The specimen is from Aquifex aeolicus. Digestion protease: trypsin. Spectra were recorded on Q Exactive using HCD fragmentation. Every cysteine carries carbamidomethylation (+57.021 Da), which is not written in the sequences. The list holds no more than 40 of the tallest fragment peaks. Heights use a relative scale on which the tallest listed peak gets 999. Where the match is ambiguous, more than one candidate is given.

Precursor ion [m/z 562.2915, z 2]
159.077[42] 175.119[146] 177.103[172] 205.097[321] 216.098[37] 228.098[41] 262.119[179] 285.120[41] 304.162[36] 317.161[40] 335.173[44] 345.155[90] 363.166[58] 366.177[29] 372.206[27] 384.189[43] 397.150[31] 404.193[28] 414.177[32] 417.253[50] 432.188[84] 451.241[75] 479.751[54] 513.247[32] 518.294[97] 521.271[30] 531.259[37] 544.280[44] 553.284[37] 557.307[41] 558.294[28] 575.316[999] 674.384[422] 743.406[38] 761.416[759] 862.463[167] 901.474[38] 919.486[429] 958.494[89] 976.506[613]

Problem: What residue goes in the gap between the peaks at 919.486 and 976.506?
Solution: The distance between the peaks is 57.020, which fits the residue mass of glycine (G), 57.021.

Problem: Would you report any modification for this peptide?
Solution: None to report.

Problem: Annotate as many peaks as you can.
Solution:
- internal GT, 159.077
- y1, 175.119
- a2, 177.103
- b2, 205.097
- internal GGT, 216.098
- b3, 262.119
- y2, 304.162
- a4, 335.173
- b4-H2O, 345.155
- b4, 363.166
- y7-H2O++, 372.206
- b5-H2O, 432.188
- y9-H2O++, 451.241
- y10-H2O++, 479.751
- y4, 518.294
- b6-H2O, 531.259
- prec-H2O++, 553.284
- y5-H2O, 557.307
- y5-NH3, 558.294
- y5, 575.316
- y6, 674.384
- y7-H2O, 743.406
- y7, 761.416
- y8, 862.463
- y9-H2O, 901.474
- y9, 919.486
- y10-H2O, 958.494
- y10, 976.506

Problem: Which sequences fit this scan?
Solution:
* FGGTSVGTLER (confident)